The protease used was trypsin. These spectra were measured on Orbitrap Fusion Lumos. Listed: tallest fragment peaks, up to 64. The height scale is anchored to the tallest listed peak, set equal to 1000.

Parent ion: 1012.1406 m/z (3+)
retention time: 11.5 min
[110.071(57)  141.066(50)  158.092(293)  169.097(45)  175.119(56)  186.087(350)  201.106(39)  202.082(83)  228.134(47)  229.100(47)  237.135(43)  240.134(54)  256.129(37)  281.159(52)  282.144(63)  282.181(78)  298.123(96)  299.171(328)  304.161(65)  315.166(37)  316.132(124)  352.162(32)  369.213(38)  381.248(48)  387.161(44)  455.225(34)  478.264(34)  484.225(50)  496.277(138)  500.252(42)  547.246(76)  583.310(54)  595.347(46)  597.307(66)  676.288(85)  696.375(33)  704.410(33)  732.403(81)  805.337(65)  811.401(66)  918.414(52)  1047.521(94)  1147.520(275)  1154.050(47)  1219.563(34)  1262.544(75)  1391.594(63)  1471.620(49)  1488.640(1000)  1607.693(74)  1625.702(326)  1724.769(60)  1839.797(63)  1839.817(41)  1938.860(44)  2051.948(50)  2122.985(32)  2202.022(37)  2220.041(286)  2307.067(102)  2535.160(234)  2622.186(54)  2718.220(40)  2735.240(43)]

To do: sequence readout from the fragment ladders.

For precursor m/z 1012.1406 and charge 3+: neutral mass 3033.400 Da.

y series, C-terminal residue first, counted from water plus a proton (19.018):
y1 175.119: +156.101 = R
y2 304.161: +129.042 = E
y4 547.246: +243.085 = possibly D + Q, or E + N, or G + W (order not shown)
y5 676.288: +129.042 = E
y6 805.337: +129.049 = E
y7 918.414: +113.077 = L/I
y9 1147.520: +229.106 = possibly Q + T (order not shown)
y10 1262.544: +115.024 = D
y11 1391.594: +129.050 = E
y12 1488.640: +97.046 = P
y13 1625.702: +137.062 = H
y14 1724.769: +99.067 = V
y15 1839.797: +115.028 = D
y16 1938.860: +99.063 = V
y17 2051.948: +113.088 = L/I
y18 2122.985: +71.037 = A
y19 2220.041: +97.056 = P
y20 2307.067: +87.026 = S
y22 2535.160: +228.093 = possibly D + L/I, or E + V, or M + P, or N + N (order not shown)
y23 2622.186: +87.026 = S
Delta (MH+ - last y): 412.22 = residues left unassigned

b-ion ladder, read starting at the N-terminus, from a single proton (1.007):
b2 186.087: +185.080 = possibly A + N, or G + Q (order not shown)
b3 299.171: +113.084 = L/I

The complement of y 2622.186 lies 114.06 from b 299.171: N

So far the sequence reads (185.080 Da)LNS(228.093 Da)SPALVDVHPED(229.106 Da)LEE(243.085 Da)ER, with masses in place of the unread parts. L stands for leucine or isoleucine, which have the same mass.

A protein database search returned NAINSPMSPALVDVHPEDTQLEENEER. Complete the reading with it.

NA weighs 185.080, for the gap of 185.080.
PM weighs 228.093, for the gap of 228.093.
TQ weighs 229.106, for the gap of 229.106.
NE weighs 243.086, for the gap of 243.085.
The peptide's calculated mass is 3033.399 Da.

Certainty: 0.99
Matched peaks: 1488.64 = y12; 186.09 = b2; 299.17 = b3; 1625.70 = y13; 158.09 = a2; 2220.04 = y19; 1147.52 = y9; 2535.16 = y22; 496.28 = internal-PALVD; 316.13 = internal-SPM; 2307.07 = y20; 298.12 = internal-SPM-H2O; 676.29 = y5; 202.08 = internal-NS; 282.18 = internal-PAL; 547.25 = y4; 1262.54 = y10; 1607.69 = y13-H2O; 597.31 = internal-PMSPAL; 304.16 = y2; 805.34 = y6; 1391.59 = y11; 282.14 = b3-NH3; 1839.80 = y15; 1724.77 = y14; 110.07 = Imm-H; 175.12 = y1; 2622.19 = y23; 918.41 = y7; 281.16 = b3-H2O; 2051.95 = y17; 484.23 = internal-PMSPA; 1471.62 = y12-NH3; 381.25 = internal-PALV; 228.13 = internal-IN; 229.10 = internal-PM; 595.35 = internal-PALVDV; 169.10 = internal-PA; 1938.86 = y16; 237.14 = internal-VH; 2718.22 = y24-H2O; 201.11 = internal-PM-CO; 369.21 = internal-SPAL; 256.13 = internal-SPA; 2202.02 = y19-H2O; 315.17 = internal-INS; 1219.56 = y21 2+; 2122.99 = y18; 352.16 = internal-DVH